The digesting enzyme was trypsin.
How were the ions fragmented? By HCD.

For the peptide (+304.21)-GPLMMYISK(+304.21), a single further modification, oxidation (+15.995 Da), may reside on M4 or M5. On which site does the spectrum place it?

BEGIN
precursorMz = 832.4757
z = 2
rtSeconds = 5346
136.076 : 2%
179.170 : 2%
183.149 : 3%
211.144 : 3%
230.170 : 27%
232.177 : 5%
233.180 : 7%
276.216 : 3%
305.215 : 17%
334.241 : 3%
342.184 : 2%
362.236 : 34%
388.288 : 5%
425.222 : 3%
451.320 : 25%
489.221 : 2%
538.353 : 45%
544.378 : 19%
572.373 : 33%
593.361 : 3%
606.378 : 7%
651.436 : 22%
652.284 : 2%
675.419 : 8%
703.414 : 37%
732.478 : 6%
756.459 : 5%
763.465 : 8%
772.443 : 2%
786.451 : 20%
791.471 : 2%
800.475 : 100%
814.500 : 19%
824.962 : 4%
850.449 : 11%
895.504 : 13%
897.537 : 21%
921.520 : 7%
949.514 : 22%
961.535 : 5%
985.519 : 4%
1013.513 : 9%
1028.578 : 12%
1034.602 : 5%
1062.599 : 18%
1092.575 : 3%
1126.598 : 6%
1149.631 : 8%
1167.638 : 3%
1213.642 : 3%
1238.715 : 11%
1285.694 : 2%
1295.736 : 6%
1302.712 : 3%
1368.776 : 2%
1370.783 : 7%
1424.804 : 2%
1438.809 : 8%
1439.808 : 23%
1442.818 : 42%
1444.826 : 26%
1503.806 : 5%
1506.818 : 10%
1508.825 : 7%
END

Localization to M5 is in line with b4 at 703.414 and y5 at 961.535; localization to M4 is not. site: M5 | peptide: (+304.21)-GPLMM(+15.99)YISK(+304.21).

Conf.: firm
Peak identities: 451.320 is y1, 538.353 is y2, 651.436 is y3, 814.500 is y4, 961.535 is y5, 1092.575 is y6, 1302.712 is y8, 362.236 is b1, 572.373 is b3, 703.414 is b4, 850.449 is b5, 1013.513 is b6, 1126.598 is b7, 897.537 is y5-CH4SO, 1028.578 is y6-CH4SO, 1238.715 is y8-CH4SO, 1285.694 is y8-NH3, 786.451 is b5-CH4SO, 949.514 is b6-CH4SO, 1062.599 is b7-CH4SO, 1149.631 is b8-CH4SO, 334.241 is a1, 544.378 is a3, 675.419 is a4, 985.519 is a6, 800.475 is precursor-CH4SO²⁺, 342.184 is internal PLM, 489.221 is internal PLMM(+15.99), 652.284 is internal PLMM(+15.99)Y, 136.076 is Y immonium, 305.215 is whole tag